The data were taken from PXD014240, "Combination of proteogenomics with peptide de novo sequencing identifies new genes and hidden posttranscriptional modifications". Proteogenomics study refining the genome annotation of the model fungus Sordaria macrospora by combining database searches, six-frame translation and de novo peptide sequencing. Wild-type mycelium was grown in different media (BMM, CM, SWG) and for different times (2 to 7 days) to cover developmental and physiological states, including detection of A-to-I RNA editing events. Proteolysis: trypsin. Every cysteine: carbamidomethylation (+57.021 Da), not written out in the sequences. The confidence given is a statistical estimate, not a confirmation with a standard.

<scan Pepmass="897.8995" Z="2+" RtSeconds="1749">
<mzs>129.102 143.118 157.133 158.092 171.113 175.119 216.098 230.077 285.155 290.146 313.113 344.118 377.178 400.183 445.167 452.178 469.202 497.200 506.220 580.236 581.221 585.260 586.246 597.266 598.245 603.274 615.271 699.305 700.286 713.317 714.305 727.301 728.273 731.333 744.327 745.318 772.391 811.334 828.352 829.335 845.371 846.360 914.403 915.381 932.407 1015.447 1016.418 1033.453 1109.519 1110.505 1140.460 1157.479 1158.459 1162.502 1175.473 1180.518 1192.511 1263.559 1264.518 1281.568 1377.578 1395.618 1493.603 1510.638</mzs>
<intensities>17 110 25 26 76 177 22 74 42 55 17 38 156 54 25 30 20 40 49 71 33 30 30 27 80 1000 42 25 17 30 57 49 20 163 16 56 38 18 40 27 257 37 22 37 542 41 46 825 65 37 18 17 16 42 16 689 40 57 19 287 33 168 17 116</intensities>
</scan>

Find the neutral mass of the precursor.
The expression (m/z − 1.00728) × 2 evaluates to 1793.784 Da.

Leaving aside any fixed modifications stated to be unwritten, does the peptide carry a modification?
No, nothing to report.

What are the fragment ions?
y5	603.274
y9	1033.453
y10	1180.518
y8	932.407
y11	1281.568
y7	845.371
y1	175.119
y12	1395.618
y6	731.333
y3	377.178
y13	1510.638
a2	143.118
b6-NH3	598.245
b2	171.113
ND internal	230.077
y6-NH3	714.305
y11-H2O	1263.559
b7-NH3	745.318
y2	290.146
b4	400.183
y4	506.220
y9-NH3	1016.418
b3	285.155
y10-H2O	1162.502
b6	615.271
y9-H2O	1015.447
b5-NH3	497.200
b11	1192.511
y7-NH3	828.352
NDN internal	344.118
b8-NH3	846.360
y8-NH3	915.381
y6-H2O	713.317
y5-H2O	585.260
y5-NH3	586.246
b6-H2O	597.266
y1-NH3	158.092
NDNT internal	445.167
y8-H2O	914.403
NT internal	216.098
NQPE internal	469.202
y13-NH3	1493.603
b7-H2O	744.327

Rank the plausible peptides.
  GLNDNTFTSNQPESDR (prob. 0.99)

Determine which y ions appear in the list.
y1, y2, y3, y4, y5, y6, y7, y8, y9, y10, y11, y12 and y13.

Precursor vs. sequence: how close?
m/z calculated: 897.8981. Resulting error: +1.6 ppm.